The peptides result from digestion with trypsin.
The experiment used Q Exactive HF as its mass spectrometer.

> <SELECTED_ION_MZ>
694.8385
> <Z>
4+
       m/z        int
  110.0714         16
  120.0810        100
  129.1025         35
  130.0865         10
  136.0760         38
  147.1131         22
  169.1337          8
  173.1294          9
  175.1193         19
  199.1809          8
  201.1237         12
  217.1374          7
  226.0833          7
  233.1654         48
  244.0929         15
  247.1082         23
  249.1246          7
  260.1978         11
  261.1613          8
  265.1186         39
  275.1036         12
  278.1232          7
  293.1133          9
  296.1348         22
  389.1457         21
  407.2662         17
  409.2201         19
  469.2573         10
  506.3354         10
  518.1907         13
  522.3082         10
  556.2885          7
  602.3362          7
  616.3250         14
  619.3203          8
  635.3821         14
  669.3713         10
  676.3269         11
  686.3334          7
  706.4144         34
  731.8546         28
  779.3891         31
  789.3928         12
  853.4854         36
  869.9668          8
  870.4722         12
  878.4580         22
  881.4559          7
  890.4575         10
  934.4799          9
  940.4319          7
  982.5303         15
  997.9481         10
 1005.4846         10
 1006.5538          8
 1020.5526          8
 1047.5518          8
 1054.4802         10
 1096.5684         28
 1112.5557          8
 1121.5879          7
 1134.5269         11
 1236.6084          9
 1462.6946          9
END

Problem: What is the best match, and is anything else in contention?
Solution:
* FISAHLISESDNPEDDKVYFFFR, probability 99%

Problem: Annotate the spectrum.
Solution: 120.0810 (imm F), 233.1654 (a2), 136.0760 (imm Y), 779.3891 (y5), 731.8546 (y11^2), 878.4580 (y6), 296.1348 (int SAH), 409.2201 (int ISAH), 175.1193 (y1), 110.0714 (imm H), 616.3250 (y4), 997.9481 (y16^2), 469.2573 (y3), 669.3713 (b6), 1054.4802 (y17^2), 1462.6946 (y11), 1236.6084 (y9), 261.1613 (b2), 1006.5538 (y7), 1121.5879 (y8), 278.1232 (int SAH-H2O), 556.2885 (b5)

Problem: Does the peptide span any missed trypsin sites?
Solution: 1: after K17.

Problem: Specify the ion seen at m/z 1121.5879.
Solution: At m/z 1121.5879: y8, corresponding to the last 8 residues (DKVYFFFR), charge 1+.

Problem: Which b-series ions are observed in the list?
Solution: b2, b5 and b6.

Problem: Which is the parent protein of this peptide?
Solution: Semaphorin-3A (SEMA3A, Q14563), residues 226 to 248.